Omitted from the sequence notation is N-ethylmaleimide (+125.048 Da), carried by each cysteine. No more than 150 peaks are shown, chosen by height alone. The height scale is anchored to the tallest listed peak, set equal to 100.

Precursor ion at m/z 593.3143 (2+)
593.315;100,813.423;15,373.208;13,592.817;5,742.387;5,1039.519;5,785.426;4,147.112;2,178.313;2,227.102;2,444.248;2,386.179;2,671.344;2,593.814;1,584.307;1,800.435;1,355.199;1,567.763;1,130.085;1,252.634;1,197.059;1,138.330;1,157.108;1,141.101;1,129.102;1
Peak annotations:
- y1, 147.112
- y3, 373.208
- y4, 444.248
- b3, 386.179
- b6, 671.344
- b7, 742.387
- b8, 813.423
- b10, 1039.519
- y1-H2O, 129.102
- y1-NH3, 130.085
- y3-H2O, 355.199
- a8, 785.426
- precursor-H2O++, 584.307
- precursor++, 593.315
- internal PE, 227.102
- precursor++ isotope, 593.814
Putative IDs:
1. RNDITAAAPEK (near certain, 99%)
Mods: none | Monoisotopic mass: 1184.6149 Da | Cleavages seen: 5 of 10 | Residues whose order the peaks leave open: R1-D3, I4-A6, P9-E10

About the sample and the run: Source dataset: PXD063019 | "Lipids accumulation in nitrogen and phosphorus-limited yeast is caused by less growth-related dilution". The study's record names Yarrowia lipolytica and Rhodotorula toruloides. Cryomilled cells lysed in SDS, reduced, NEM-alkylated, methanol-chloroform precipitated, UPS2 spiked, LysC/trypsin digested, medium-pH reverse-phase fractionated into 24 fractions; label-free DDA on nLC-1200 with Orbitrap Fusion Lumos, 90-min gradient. Sample details: strain: IFO0880; material: cells; method: label-free data-dependent acquisition, Orbitrap Fusion Lumos. Cleavage enzyme: trypsin. The experiment used HCD for fragmentation.